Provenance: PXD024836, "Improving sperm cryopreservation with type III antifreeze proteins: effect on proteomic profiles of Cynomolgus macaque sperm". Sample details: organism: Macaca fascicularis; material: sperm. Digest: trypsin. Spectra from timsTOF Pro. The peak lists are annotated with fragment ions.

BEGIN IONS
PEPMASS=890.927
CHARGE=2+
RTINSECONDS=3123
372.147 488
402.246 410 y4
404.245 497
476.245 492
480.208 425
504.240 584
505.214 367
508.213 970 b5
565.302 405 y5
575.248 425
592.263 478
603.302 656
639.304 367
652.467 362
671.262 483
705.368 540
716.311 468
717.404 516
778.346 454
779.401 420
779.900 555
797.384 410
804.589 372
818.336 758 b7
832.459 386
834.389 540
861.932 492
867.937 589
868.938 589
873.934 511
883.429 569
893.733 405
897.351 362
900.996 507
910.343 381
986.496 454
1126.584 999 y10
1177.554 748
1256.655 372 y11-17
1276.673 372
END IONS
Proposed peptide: PESGHFYGLDLYGGLR - 65%